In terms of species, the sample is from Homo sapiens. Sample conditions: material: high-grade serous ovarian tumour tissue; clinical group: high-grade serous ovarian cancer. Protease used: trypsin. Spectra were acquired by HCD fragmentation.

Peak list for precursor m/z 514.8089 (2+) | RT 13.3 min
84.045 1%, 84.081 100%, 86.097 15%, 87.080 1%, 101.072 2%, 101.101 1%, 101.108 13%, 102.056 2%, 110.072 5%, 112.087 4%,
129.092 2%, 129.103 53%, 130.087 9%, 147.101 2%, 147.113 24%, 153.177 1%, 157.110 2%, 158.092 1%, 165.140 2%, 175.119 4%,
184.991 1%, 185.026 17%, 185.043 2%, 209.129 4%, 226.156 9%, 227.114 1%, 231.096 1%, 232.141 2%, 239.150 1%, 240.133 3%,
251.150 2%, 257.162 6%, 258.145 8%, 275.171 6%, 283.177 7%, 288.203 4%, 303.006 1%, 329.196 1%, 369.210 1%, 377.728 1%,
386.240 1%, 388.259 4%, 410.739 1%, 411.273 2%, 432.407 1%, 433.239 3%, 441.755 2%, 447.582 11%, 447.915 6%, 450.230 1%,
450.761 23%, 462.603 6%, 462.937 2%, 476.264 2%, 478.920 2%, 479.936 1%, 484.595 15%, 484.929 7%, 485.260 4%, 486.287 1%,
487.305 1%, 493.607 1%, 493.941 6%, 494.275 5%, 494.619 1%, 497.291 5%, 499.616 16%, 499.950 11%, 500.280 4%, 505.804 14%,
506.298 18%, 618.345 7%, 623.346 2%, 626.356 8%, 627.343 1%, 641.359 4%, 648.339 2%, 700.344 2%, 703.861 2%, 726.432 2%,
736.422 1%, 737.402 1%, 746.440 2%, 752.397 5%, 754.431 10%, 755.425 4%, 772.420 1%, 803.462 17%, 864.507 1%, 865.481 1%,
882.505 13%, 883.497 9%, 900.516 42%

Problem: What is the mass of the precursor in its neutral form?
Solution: The value is 1027.603 Da, the product of (m/z − 1.00728) and 2.

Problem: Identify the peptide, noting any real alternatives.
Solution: KPGKTEIQK (high, 99%)

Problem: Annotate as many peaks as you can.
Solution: y1 (147.11) | y2 (275.17) | y3 (388.26) | y5 (618.35) | y6 (746.44) | y7 (803.46) | y8 (900.52) | y8^2 (450.76) | b2 (226.16) | b3 (283.18) | b4 (411.27) | b6 (641.36) | b7^2 (377.73) | b8 (882.51) | b8^2 (441.76) | y1-H2O (129.10) | y1-NH3 (130.09) | y2-H2O (257.16) | y2-NH3 (258.15) | y8-NH3 (883.50) | b2-NH3 (209.13) | b6-H2O (623.35) | b7-NH3^2 (369.21) | b8-NH3 (865.48) | b8-NH3^2 (433.24) | a1 (101.11) | parent-H2O^2 (505.80) | parent-NH3^2 (506.30) | TE internal (231.10) | PGKTEI internal (626.36) | immonium E-H2O (84.05) | immonium K-NH3 (84.08) | immonium L/I (86.10) | immonium Q (101.07) | immonium E (102.06)

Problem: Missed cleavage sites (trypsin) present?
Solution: Yes, 1; the enzyme did not cut after K4.